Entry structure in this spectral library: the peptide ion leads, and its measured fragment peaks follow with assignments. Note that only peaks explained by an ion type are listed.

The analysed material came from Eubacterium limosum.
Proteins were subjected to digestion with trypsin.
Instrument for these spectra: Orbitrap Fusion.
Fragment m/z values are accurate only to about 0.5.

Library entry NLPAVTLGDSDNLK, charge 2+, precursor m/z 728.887
  495.22 (0.04) = b5
  576.38 (0.03) = y5
  596.42 (0.02) = b6
  615.45 (1.00) = y12^2+
  691.35 (0.08) = y6 or b7-H2O
  709.34 (0.07) = b7
  710.31 (0.03) = b7 iso1
  748.32 (0.15) = y7
  766.39 (0.03) = b8
  861.39 (0.04) = y8
  862.40 (0.02) = y8 iso1
  881.39 (0.01) = b9
  962.43 (0.12) = y9
  963.44 (0.03) = y9 iso1
  1061.52 (0.02) = y10
  1229.55 (0.16) = y12
  1230.55 (0.08) = y12 iso1
  1310.59 (0.02) = b13
  1311.62 (0.01) = b13 iso1
Match confidence: confident, 99%

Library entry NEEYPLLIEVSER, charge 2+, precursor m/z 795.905
  244.09 (0.04) = b2
  373.04 (0.22) = b3
  374.03 (0.04) = b3 iso1
  391.30 (0.09) = y3
  490.36 (0.06) = y4
  536.15 (0.30) = b4
  619.39 (0.27) = y5
  620.40 (0.11) = y5 iso1
  732.41 (0.19) = y6
  787.13 (0.15) = prec-H2O^2+
  842.35 (0.05) = b7-NH3
  859.37 (0.06) = b7
  955.37 (0.04) = b8-NH3
  972.49 (0.11) = b8
  1038.56 (0.04) = y9-NH3
  1055.64 (1.00) = y9
  1056.52 (0.37) = y9 iso1
  1218.55 (0.28) = y10
  1219.47 (0.11) = y10 iso1
  1347.68 (0.22) = y11
  1348.57 (0.11) = y11 iso1
Match confidence: confident, 99%

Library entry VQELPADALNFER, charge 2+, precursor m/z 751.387
  228.06 (0.08) = b2
  357.14 (0.11) = b3
  358.12 (0.03) = b3 iso1
  442.32 (0.03) = a4
  451.09 (0.05) = y3
  453.16 (0.03) = b4-NH3
  470.28 (0.27) = b4
  471.20 (0.05) = b4 iso1
  565.29 (0.07) = y4
  567.36 (0.02) = b5
  678.43 (0.04) = y5
  742.46 (0.14) = prec-H2O^2+
  864.51 (0.04) = y7
  865.52 (0.02) = y7 iso1
  935.42 (0.02) = y8
  936.57 (0.02) = y8 iso1
  937.49 (0.05) = b9
  1032.47 (1.00) = y9
  1033.43 (0.46) = y9 iso1
  1051.53 (0.03) = b10
  1052.42 (0.01) = b10 iso1
  1145.47 (0.16) = y10
  1146.56 (0.04) = y10 iso1
  1198.56 (0.02) = b11
  1274.57 (0.18) = y11
  1275.51 (0.09) = y11 iso1
Match confidence: confident, 99%

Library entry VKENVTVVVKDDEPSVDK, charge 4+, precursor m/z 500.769
  228.17 (0.07) = b2
  273.38 (0.25) = y5^2+
  285.82 (0.10) = b5^2+
  336.35 (0.33) = b6^2+
  385.90 (0.21) = b7^2+
  448.30 (0.07) = y4
  471.40 (0.10) = b4
  545.39 (0.16) = y5
  546.41 (0.03) = y5 iso1
  566.48 (0.25) = y10^2+
  570.35 (0.16) = b5
  571.49 (0.04) = b5 iso1
  606.71 (0.14) = b11^2+ or y11-H2O^2+
  616.05 (0.93) = y11^2+
  665.59 (1.00) = y12^2+
  671.41 (0.12) = b6
  716.11 (0.30) = y13^2+
  728.66 (0.37) = b13^2+
  770.46 (0.09) = b7
Match confidence: confident, 99%